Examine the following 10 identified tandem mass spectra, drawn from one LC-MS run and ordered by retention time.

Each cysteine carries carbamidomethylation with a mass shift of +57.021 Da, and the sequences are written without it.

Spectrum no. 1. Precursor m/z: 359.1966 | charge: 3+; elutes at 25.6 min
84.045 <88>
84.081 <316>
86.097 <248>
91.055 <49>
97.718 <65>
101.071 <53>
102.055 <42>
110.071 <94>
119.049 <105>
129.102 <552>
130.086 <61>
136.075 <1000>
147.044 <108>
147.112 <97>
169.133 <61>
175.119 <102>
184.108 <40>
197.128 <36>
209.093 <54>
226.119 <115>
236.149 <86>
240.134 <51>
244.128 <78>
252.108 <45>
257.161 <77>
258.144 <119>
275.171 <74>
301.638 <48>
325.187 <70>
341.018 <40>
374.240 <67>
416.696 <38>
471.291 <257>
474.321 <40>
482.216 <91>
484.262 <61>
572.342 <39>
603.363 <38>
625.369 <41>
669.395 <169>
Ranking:
1. YDKPTPVQK (99%)
Intensity explained: 69%; Bond coverage: 6 of 8
Peak assignments: 136.075 is imm(Y); 129.102 is y1-H2O; 84.081 is imm(K-NH3); 471.291 is y4; 669.395 is y6; 258.144 is y2-NH3; 147.112 is y1; 84.045 is imm(Q-NH3); 236.149 is y4++; 244.128 is int. DK; 257.161 is y2-H2O; 275.171 is y2; 325.187 is int. PVQ; 374.240 is y3; 169.133 is int. PV-CO; 130.086 is y1-NH3; 101.071 is imm(Q); 572.342 is y5; 197.128 is int. PV

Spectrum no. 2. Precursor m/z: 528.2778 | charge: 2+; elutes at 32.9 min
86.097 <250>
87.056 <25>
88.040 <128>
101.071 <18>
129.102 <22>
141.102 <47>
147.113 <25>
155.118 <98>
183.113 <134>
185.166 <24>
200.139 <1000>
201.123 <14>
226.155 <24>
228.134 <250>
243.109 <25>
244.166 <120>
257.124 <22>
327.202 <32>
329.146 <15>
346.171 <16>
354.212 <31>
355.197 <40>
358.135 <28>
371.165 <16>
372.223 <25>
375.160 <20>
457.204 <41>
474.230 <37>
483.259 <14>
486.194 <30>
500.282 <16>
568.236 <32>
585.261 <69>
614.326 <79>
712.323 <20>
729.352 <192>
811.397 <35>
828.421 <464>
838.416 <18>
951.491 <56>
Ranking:
1. NIVDNQQPK (99%)
Intensity explained: 84%; Bond coverage: 7 of 8
Peak assignments: 200.139 is a2; 828.421 is y7; 228.134 is b2; 86.097 is imm(L/I); 729.352 is y6; 88.040 is imm(D); 244.166 is y2; 614.326 is y5; 457.204 is int. VDNQ; 355.197 is y3-NH3; 811.397 is y7-NH3; 327.202 is b3; 354.212 is y3-H2O; 486.194 is int. DNQQ; 358.135 is int. DNQ; 243.109 is int. NQ; 147.113 is y1; 87.056 is a1; 372.223 is y3; 226.155 is y2-H2O; 129.102 is y1-H2O; 257.124 is int. QQ; 712.323 is y6-NH3; 101.071 is imm(Q); 500.282 is y4; 371.165 is int. NQQ; 329.146 is int. VDN; 483.259 is y4-NH3

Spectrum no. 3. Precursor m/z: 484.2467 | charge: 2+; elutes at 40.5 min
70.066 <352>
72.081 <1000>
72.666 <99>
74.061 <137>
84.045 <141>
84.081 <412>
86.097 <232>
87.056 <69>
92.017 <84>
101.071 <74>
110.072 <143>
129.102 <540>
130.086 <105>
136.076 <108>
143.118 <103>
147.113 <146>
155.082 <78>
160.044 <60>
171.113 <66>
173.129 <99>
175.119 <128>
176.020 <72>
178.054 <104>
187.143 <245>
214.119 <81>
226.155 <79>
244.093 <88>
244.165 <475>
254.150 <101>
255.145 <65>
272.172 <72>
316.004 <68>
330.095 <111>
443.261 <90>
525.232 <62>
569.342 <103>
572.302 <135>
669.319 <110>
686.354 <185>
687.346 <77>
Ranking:
1. (pyro)-QAVNEAQPK (99%)
Intensity explained: 69%; Bond coverage: 5 of 8
Peak assignments: 72.081 is imm(V); 129.102 is y1-H2O; 244.165 is y2; 84.081 is imm(K-NH3); 70.066 is imm(P); 686.354 is y6; 147.113 is y1; 84.045 is a1; 572.302 is y5; 669.319 is y6-NH3; 130.086 is y1-NH3; 143.118 is int. AV-CO; 254.150 is a3; 443.261 is y4; 244.093 is int. NE; 214.119 is int. VN; 226.155 is y2-H2O; 155.082 is a2; 101.071 is imm(Q); 87.056 is imm(N); 171.113 is int. AV; 525.232 is b5

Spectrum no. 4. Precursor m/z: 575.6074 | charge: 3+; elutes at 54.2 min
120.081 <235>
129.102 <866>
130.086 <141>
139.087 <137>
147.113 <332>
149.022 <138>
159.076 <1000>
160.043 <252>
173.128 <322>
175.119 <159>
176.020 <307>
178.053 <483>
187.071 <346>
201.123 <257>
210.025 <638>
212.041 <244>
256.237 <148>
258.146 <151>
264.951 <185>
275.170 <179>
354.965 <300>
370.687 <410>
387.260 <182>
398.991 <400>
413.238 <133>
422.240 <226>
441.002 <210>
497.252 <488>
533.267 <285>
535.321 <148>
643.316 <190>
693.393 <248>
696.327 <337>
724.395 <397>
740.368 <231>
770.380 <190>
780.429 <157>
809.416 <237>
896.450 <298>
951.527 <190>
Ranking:
1. DANSAKDENSGTLFQK (90%)
Intensity explained: 34%; Bond coverage: 7 of 15
Peak assignments: 159.076 is a2; 129.102 is y1-H2O; 187.071 is b2; 147.113 is y1; 693.393 is y6; 120.081 is imm(F); 422.240 is y3; 275.170 is y2; 780.429 is y7; 258.146 is y2-NH3; 535.321 is y4; 130.086 is y1-NH3

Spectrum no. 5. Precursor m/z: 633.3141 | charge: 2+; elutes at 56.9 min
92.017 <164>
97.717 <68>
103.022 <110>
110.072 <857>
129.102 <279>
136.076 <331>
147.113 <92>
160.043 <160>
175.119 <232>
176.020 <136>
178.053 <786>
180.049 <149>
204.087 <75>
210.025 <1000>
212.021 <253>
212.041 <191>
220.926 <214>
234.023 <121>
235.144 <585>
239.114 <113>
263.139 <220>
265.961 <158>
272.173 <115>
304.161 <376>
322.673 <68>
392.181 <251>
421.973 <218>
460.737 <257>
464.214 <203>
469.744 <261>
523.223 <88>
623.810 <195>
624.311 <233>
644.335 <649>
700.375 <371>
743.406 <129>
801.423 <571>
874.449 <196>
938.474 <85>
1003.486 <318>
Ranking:
1. YVEMVPKDER (99%)
Intensity explained: 34%; Bond coverage: 6 of 9
Peak assignments: 644.335 is y5; 235.144 is a2; 304.161 is y2; 136.076 is imm(Y); 1003.486 is y8; 392.181 is b3; 624.311 is p-H2O++; 175.119 is y1; 263.139 is b2; 874.449 is y7; 743.406 is y6; 523.223 is b4; 322.673 is y5++

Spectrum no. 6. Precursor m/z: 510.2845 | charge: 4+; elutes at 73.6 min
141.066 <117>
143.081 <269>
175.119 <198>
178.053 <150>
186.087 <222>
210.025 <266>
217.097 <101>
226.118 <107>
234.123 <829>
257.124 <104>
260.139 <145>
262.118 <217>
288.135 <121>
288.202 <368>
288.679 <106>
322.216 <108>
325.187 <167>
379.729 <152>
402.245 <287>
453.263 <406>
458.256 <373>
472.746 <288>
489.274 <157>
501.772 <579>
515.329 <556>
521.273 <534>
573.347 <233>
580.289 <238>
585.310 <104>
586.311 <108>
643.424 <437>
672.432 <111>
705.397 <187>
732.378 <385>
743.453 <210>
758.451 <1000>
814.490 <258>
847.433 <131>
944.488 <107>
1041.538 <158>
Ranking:
1. AAADATKPEQQLAAVQAARK (90%)
Intensity explained: 11%; Bond coverage: 5 of 19
Peak assignments: 143.081 is b2; 814.490 is y8; 573.347 is y5; 743.453 is y7; 705.397 is y13++

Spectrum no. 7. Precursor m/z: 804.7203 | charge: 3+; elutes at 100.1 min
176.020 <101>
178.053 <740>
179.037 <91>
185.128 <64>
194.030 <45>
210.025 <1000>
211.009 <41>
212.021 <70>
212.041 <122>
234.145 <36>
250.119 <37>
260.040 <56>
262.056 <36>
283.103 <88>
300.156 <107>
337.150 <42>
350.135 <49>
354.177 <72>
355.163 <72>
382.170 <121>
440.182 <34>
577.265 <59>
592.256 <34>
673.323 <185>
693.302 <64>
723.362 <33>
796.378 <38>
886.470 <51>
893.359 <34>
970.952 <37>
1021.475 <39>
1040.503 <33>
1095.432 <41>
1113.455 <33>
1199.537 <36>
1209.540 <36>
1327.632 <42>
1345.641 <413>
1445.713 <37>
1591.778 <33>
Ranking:
1. IADATGYEFVPMEEQNKENVK (90%)
Intensity explained: 23%; Bond coverage: 6 of 20
Peak assignments: 1345.641 is y11; 673.323 is y11++; 300.156 is b3; 185.128 is b2; 350.135 is int. GYE; 1327.632 is y11-H2O; 1021.475 is y17++; 970.952 is y16++; 440.182 is int. YEF; 1591.778 is y13

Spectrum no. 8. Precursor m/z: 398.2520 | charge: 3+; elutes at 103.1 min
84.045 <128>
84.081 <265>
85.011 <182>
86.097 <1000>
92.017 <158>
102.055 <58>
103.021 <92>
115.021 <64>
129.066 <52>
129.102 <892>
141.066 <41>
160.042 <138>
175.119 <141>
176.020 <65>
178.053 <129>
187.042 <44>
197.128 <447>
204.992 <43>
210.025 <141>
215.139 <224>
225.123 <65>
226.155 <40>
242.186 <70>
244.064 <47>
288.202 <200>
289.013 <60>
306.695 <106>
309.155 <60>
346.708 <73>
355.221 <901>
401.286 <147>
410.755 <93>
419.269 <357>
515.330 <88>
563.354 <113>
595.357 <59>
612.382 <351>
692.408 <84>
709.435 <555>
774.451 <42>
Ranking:
1. ELIKPPNILR (99%)
Intensity explained: 67%; Bond coverage: 7 of 9
Peak assignments: 86.097 is imm(L/I); 355.221 is y6++; 709.435 is y6; 419.269 is y7++; 612.382 is y5; 84.081 is imm(K-NH3); 215.139 is a2; 288.202 is y2; 401.286 is y3; 175.119 is y1; 84.045 is imm(E-H2O); 563.354 is b5-H2O; 306.695 is y5++; 410.755 is y7-NH3++; 515.330 is y4; 692.408 is y6-NH3; 346.708 is y6-NH3++; 242.186 is int. IK; 225.123 is b2-H2O; 309.155 is int. PPN; 595.357 is y5-NH3; 102.055 is a1; 774.451 is b7-H2O; 226.155 is int. KP

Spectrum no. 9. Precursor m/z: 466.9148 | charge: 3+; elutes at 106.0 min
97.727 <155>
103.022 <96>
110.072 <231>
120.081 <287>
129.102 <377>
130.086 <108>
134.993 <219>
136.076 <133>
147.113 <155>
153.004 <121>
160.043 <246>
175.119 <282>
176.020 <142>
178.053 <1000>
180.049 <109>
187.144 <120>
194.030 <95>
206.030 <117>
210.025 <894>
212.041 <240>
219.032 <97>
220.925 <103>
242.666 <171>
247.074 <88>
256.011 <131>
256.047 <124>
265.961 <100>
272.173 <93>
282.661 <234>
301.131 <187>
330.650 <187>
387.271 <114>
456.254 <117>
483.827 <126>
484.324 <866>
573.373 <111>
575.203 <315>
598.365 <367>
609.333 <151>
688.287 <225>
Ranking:
1. YHNCLLNPVLR (99%)
Intensity explained: 32%; Bond coverage: 7 of 10
Peak assignments: 484.324 is y4; 598.365 is y5; 575.203 is b4; 175.119 is y1; 110.072 is imm(H); 688.287 is b5; 301.131 is b2; 242.666 is y4++; 136.076 is imm(Y); 387.271 is y3

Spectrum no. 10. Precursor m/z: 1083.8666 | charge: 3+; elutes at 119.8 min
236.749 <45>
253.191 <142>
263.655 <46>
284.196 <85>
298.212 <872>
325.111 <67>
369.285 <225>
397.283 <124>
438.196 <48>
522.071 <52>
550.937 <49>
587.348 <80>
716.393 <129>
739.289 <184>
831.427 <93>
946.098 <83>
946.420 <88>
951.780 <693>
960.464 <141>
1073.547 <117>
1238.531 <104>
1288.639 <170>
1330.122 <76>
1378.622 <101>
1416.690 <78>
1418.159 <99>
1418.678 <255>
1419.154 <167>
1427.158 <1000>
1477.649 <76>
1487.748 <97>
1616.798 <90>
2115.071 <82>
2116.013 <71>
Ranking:
1. IALVPPNEEGDQKQDQAQSQIEDEAEVLR (90%)
Intensity explained: 64%; Bond coverage: 13 of 28
Peak assignments: 1427.158 is y25++; 298.212 is b3; 369.285 is a4; 1288.639 is y11; 960.464 is y8; 716.393 is y6; 397.283 is b4; 1073.547 is y9; 1378.622 is y24++; 1418.159 is y25-H2O++; 1487.748 is y13; 831.427 is y7; 1616.798 is b15-H2O; 284.196 is int. ALV; 2115.071 is y18; 587.348 is y5; 1416.690 is y12; 1330.122 is y23++; 438.196 is int. PPNE

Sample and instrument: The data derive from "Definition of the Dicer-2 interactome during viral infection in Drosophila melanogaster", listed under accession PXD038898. The sample was prepared from Drosophila melanogaster. Experimental condition: material: whole adult flies; extract: anti-GFP immunoprecipitate. The peptides come from proteins digested with trypsin. Instrument: Q Exactive.